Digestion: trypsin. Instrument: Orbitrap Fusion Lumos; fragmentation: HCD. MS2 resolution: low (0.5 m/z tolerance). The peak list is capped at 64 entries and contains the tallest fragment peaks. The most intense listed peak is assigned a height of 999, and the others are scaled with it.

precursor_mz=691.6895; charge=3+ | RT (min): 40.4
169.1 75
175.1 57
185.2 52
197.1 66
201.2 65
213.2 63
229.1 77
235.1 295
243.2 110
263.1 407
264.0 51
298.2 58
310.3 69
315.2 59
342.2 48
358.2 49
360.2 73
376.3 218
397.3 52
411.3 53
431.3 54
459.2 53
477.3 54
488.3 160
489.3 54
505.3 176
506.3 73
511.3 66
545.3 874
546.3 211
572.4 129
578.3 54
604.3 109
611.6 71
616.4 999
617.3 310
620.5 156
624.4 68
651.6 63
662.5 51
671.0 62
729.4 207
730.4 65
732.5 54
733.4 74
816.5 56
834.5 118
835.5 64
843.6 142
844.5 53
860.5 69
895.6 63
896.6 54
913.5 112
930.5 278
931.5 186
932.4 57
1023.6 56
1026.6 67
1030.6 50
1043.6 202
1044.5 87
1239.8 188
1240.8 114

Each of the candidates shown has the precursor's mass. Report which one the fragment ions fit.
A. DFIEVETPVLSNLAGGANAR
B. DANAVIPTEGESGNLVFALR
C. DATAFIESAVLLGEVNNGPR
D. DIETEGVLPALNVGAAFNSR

Answer: A, DFIEVETPVLSNLAGGANAR. The matched b and y ions number 20 for A, 4 for B, 3 for C and 6 for D.

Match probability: 99%
Fragment matches:
mz,ion
175.1,y1
360.2,y3
431.3,y4
488.3,y5
545.3,y6
616.4,y7
729.4,y8
843.6,y9
930.5,y10
1043.6,y11
1239.8,y13
620.5,y13(2+)
671.0,y14(2+)
263.1,b2
376.3,b3
505.3,b4
604.3,b5
733.4,b6
834.5,b7
1030.6,b9
1026.6,y11-17
358.2,b3-18
816.5,b7-18
235.1,a2
477.3,a4
913.5,b8-18 or y10-17
489.3,y5 isotope
506.3,b4 isotope
546.3,y6 isotope
617.3,y7 isotope
730.4,y8 isotope
835.5,b7 isotope
844.5,y9 isotope
1044.5,y11 isotope
1240.8,y13 isotope